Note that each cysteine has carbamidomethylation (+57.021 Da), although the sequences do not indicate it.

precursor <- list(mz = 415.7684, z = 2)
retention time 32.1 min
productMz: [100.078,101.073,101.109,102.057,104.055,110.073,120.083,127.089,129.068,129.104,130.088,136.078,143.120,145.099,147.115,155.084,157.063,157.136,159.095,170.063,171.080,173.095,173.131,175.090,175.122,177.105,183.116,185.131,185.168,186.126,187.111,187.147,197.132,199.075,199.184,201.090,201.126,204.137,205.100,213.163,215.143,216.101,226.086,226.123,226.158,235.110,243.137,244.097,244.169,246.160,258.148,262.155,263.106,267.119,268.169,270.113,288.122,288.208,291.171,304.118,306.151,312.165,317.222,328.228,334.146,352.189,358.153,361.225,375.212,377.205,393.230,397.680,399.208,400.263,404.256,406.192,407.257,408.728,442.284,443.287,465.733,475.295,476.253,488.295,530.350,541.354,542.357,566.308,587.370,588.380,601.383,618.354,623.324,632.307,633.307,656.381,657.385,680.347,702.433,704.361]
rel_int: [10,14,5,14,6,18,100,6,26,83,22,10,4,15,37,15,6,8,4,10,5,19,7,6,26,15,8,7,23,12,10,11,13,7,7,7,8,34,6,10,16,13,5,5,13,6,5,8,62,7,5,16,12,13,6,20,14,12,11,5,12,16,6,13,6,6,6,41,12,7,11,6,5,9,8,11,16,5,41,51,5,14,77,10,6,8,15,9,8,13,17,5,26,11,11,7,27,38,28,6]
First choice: KTLLMPK
Confidence: 0.90
Monoisotopic mass: 829.5095 Da
Error: +15.3 ppm
Explained intensity: 21%
Source protein: Isoleucine--tRNA ligase (ileS, A0A1D2JR27)
Organism: Brochothrix thermosphacta
Measured neutral mass: 829.522 Da
Fragment ions:
101.109	a1
104.055	immonium M
129.104	y1-18
130.088	y1-17
147.115	y1
226.158	y2-18
244.169	y2
375.212	y3
407.257	parent-17^2
488.295	y4
587.370	b5
601.383	y5
702.433	y6

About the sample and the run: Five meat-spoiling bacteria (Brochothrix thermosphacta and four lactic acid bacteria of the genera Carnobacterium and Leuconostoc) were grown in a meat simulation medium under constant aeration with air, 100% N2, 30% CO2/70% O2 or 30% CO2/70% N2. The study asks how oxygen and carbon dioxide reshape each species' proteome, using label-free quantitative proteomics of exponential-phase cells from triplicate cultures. Sample conditions: material: bacterial cells; medium: meat simulation medium; time: exponential growth phase. Digestion protease: trypsin. Instrument used: Q Exactive HF-X. Fragmentation used: HCD.